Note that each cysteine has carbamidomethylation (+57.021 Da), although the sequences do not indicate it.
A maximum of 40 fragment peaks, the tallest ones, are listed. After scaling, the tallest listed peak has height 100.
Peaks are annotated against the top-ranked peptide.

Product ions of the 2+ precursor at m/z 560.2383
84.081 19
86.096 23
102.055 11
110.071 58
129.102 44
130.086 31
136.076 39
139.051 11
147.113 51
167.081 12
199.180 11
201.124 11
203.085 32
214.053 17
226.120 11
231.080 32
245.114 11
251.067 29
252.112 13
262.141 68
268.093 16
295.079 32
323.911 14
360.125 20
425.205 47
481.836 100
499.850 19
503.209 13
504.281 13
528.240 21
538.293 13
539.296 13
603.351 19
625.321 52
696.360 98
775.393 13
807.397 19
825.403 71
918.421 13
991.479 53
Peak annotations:
  147.113 y1
  262.141 y2
  425.205 y3
  538.293 y4
  625.321 y5
  696.360 y6
  825.403 y7
  295.079 b2
  129.102 y1-H2O
  130.086 y1-NH3
  245.114 y2-NH3
  807.397 y7-H2O
  231.080 b2-CH4SO
  360.125 b3-CH4SO
  528.240 prec-CH4SO²⁺
  201.124 int(SL)
  84.081 imm K-NH3
  86.096 imm L/I
  102.055 imm E
  136.076 imm Y
ID: M(+15.99)M(+15.99)EASLYDK
Confidence: 0.99
Molecular formula: C46H74N10O18S2 | Theoretical neutral mass: 1118.4624 Da | Precursor mass error: -0.3 ppm | Explained intensity: 60% | Bonds covered: 7 of 8 | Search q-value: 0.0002 | From protein: Dedicator of cytokinesis protein 4 (DOCK4, Q8N1I0) | Location: 1297-1305 | Species: Homo sapiens | Residues the ladder does not order: none

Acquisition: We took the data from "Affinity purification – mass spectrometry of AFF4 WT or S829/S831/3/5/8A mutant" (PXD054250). In terms of species, the sample is from Homo sapiens. The sample: strain: HEK293T; material: cells; treatment: insulin; dose: 100 nM; time: 30 min; extract: anti-FLAG immunoprecipitation. Peptides were produced with trypsin as the protease. The spectra were recorded on Orbitrap Fusion Lumos. These are deconvoluted peaks, so an ion of higher charge, the precursor included, can appear at its 1+ m/z.